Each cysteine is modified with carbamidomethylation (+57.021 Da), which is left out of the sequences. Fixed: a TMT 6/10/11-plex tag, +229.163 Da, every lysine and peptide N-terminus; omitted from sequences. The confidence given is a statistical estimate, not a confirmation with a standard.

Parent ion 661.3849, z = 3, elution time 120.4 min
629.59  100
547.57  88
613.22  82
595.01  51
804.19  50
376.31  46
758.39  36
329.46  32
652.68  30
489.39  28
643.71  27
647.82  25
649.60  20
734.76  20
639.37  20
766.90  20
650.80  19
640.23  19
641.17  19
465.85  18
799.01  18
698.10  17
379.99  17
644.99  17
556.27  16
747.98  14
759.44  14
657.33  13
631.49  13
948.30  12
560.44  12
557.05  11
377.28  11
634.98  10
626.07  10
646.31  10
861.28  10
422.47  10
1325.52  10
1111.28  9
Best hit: VNM[Oxidation]VTASYITPALK
Match confidence: 0.99
Other possibilities: nothing close
Elemental formula: C84[13C]8H154N18[15N]2O25S
Monoisotopic mass: 1981.1324 Da
Precursor mass error: +0.2 ppm
Cleavages seen: 7 of 13
From protein: Alpha-aminoadipic semialdehyde synthase, mitochondrial (AASS, Q9UDR5)
Residues: 571-584
Taxon: Homo sapiens
Order taken from the database: V1-V4, T5-Y8
Explained peaks:
547.57 → b8-H2O++
613.22 → b9++
804.19 → b13++
376.31 → y1+
758.39 → y5+
329.46 → y4++ or b1+
489.39 → y2+
647.82 → y10++
465.85 → b7-H2O++
379.99 → y5++
556.27 → b8++
759.44 → y5+ isotope
657.33 → y4+
560.44 → y3+
377.28 → y1+ isotope
1325.52 → b10+

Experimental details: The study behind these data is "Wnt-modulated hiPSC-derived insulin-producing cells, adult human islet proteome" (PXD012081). The sample derives from Homo sapiens. Conditions of this sample: run type: fraction series; material: hiPSC-derived pancreatic endocrine cells and adult pancreatic islets (mixed in TMT pool); extract: basic pH reversed-phase peptide fraction. Cleavage enzyme: trypsin. Acquisition details: instrument Orbitrap Fusion, fragmentation CID. Fragment masses are of low resolution, good to about 0.5 m/z.